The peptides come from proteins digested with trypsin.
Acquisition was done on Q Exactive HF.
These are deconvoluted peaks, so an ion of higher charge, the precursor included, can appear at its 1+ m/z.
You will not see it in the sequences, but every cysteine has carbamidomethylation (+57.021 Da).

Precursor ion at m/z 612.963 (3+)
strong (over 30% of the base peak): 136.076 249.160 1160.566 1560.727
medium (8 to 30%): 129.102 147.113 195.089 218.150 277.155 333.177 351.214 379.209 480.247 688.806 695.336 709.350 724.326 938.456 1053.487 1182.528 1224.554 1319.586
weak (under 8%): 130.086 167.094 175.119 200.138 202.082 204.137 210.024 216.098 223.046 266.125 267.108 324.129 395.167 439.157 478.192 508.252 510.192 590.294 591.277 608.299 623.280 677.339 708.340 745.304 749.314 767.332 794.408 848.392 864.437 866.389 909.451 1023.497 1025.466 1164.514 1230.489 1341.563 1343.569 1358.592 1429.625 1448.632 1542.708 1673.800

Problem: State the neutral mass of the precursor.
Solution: Taking the proton mass 1.00728 off the m/z and then multiplying by 3 gives 1835.867 Da.

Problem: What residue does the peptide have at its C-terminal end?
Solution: It is lysine (K).

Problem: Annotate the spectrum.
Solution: {"y1": 147.113, "y2": 218.150, "y3": 333.177, "y3++": 167.094, "y4": 480.247, "y5": 608.299, "y6": 695.336, "y7": 794.408, "y9": 938.456, "y10": 1053.487, "y11": 1182.528, "y12": 1319.586, "y13++": 688.806, "y14++": 724.326, "y15": 1560.727, "y16": 1673.800, "b2": 277.155, "y1-H2O": 129.102, "y1-NH3": 130.086, "y2-H2O": 200.138, "y5-H2O": 590.294, "y5-NH3": 591.277, "y11-H2O": 1164.514, "y13-H2O": 1358.592, "y14-H2O": 1429.625, "y15-H2O": 1542.708, "b10-H2O": 1025.466, "a2": 249.160, "internal-GH": 195.089, "internal-SQ": 216.098, "internal-AGH": 266.125, "internal-HE": 267.108, "internal-GHE": 324.129, "internal-IAGH": 379.209, "internal-AGHE": 395.167, "internal-GHED": 439.157, "internal-SQFD": 478.192, "imm Y": 136.076}

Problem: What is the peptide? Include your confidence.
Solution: YIIAGHEDGSVSQFDAK - 99%